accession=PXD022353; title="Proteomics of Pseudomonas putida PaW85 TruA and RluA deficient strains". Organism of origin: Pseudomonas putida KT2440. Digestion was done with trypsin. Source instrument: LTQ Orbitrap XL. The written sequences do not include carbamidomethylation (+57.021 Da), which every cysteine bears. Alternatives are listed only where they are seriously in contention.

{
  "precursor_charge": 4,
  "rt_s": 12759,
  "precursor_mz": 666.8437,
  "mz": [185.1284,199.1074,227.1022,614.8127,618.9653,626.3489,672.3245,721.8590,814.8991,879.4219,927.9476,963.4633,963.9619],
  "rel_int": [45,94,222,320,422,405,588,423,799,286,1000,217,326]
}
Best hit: LALEQAIAPEWVDQVFEEHRQR
Match confidence: good, 90%
Other candidates: none
Modifications: none; Molecular formula: C119H182N34O36; Theoretical neutral mass: 2663.3456 Da; Protein match: Transposase (PP_1865, Q877V8); Position in protein: 4-25; Organism: Pseudomonas putida; Neutral mass: 2663.346 Da
Fragment matches: 614.8127: y9++, 672.3245: y10++, 721.8590: y11++, 814.8991: y12++, 879.4219: y13++, 927.9476: y14++, 618.9653: y14+++, 963.4633: y15++, 185.1284: b2, 626.3489: b6, 199.1074: int(PE-CO), 227.1022: int(PE), 963.9619: y15++ M+1